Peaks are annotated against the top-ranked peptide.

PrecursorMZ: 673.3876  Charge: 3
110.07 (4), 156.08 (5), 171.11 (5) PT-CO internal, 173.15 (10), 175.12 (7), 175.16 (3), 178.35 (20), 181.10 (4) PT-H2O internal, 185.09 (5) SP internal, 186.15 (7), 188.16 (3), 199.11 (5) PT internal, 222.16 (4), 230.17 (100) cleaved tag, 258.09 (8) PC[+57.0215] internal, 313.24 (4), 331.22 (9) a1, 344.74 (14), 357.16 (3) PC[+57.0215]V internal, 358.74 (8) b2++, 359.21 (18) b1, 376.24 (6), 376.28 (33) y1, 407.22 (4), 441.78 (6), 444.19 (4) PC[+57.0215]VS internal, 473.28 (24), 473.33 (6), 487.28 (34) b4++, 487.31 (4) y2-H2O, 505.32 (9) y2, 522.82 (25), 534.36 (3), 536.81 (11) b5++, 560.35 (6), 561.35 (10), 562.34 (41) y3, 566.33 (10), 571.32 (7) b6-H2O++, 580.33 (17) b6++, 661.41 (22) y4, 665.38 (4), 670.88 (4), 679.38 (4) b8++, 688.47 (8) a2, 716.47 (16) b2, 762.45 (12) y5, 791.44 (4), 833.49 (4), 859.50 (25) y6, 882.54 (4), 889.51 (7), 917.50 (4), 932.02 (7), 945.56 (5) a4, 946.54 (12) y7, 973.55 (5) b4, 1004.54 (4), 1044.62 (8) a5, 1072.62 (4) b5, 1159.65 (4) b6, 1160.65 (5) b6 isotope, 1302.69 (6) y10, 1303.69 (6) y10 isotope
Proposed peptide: [+229.1629]-EK[+229.1629]PC[+57.0215]VSPTVGEK[+229.1629] (confident)
Chemical formula: C80[13C]12H155N18[15N]3O26S
Calculated mass: 2017.1486 Da
Mass error: -3.8 ppm
Residues whose order the peaks leave open: P3-C4

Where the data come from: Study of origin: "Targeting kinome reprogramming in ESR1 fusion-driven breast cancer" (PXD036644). Organisms in this study: Homo sapiens and Mus musculus. Proteolysis was carried out with trypsin. Acquisition: HCD on LTQ Orbitrap.